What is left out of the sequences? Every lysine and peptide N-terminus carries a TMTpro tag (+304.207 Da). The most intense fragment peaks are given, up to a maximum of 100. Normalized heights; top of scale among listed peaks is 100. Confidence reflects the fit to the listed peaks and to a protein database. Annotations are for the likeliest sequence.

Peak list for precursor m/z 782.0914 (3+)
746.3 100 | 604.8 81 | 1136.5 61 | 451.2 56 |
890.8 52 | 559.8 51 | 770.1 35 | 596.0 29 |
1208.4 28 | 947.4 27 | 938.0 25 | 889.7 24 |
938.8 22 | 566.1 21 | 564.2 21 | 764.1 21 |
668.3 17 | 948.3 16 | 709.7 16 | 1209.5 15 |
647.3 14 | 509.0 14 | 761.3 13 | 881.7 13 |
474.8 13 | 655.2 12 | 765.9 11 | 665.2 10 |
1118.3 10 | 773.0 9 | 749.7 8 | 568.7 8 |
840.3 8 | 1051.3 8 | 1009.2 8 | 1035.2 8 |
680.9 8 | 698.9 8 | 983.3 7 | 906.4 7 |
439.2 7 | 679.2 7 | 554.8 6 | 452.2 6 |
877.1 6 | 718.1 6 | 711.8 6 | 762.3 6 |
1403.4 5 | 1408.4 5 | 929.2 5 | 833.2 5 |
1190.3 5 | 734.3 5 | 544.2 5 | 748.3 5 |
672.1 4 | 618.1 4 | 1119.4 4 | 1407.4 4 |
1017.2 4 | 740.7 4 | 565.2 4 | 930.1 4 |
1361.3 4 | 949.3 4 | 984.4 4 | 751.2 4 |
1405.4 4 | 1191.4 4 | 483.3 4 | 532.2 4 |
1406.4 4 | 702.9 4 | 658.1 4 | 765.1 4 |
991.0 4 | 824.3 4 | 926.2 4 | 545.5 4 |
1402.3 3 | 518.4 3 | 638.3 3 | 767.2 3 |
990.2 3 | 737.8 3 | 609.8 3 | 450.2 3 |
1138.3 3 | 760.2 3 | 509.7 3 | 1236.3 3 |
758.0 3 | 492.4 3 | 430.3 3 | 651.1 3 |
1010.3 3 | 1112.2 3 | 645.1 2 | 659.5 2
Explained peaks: 451.2 y_1, 564.2 y_2, 665.2 y_3, 983.3 y_6, 1208.4 y_8, 604.8 y_8^2+, 655.2 y_9^2+, 698.9 y_10^2+, 734.3 y_11^2+, 532.2 b_2, 748.3 b_4, 474.8 b_6^2+, 1035.2 b_7, 1136.5 b_8, 568.7 b_8^2+, 709.7 b_11^2+, 890.8 b_14^2+, 647.3 y_3-H2O, 761.3 y_4-H2O, 1118.3 b_8-H2O, 559.8 b_8-H2O^2+, 881.7 b_14-H2O^2+, 947.4 b_15^2+ or y_15-H2O^2+, 452.2 y_1 isotope, 565.2 y_2 isotope, 984.4 y_6 isotope, 1119.4 b_8-H2O isotope, 1209.5 y_8 isotope
First choice: QVSEEASTPQGFNTLK (very high)
PTMs: only the fixed ones
Molecular formula: C90[13C]14H168N22[15N]4O34
Monoisotopic mass: 2343.2567 Da
Explained intensity: 48%
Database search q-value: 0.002
Observed mass: 2343.252 Da
Residues whose order the peaks leave open: Q1-V2, S3-E4, P9-Q10, F12-N13

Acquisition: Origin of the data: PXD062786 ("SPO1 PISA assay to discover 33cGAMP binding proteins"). The sample under study is from Bacillus phage SPO1. Experimental condition: material: phage-infected cell lysate; extract: soluble protein after heat treatment (PISA); multiplexed conditions: buffer control, 3′3′-cGAMP 200 µM, 3′3′-cGG 200 µM; heat gradient 48–58 °C. The digest was prepared with trypsin. Instrument and fragmentation method: Orbitrap Eclipse, CID. Low-resolution MS/MS; allow 0.5 m/z on fragment masses.